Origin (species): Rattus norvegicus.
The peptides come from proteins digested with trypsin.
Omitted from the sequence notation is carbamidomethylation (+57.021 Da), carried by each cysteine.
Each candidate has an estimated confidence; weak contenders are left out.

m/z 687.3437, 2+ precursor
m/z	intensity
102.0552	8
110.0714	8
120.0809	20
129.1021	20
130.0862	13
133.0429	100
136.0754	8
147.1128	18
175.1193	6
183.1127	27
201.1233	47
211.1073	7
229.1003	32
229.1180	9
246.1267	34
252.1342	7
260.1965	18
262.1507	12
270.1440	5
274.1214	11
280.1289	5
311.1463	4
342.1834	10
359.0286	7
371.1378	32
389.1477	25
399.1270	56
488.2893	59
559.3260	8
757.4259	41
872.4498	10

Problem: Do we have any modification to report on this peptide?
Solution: No.

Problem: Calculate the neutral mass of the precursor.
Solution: Result 1372.673 Da; calc: (m/z − 1.00728) × 2.

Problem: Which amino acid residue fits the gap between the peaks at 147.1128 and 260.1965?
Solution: Observed 113.0837, residue mass 113.0841, matched to leucine or isoleucine (L/I).

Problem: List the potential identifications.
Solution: EVCLDPTAPMIK
Assignment confidence: 99%

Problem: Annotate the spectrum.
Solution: {"a1": 102.0552, "y1-H2O": 129.1021, "y1-NH3": 130.0862, "immonium C(cam)": 133.0429, "y1": 147.1128, "a2": 201.1233, "b2-H2O": 211.1073, "int(PM)": 229.1003, "b2": 229.1180, "int(CL-CO)": 246.1267, "int(PTA-H2O)": 252.1342, "y2": 260.1965, "int(PTA)": 270.1440, "int(CL)": 274.1214, "int(PMI)": 342.1834, "b3-H2O": 371.1378, "b3": 389.1477, "y4": 488.2893, "y5": 559.3260, "y7": 757.4259, "y8": 872.4498}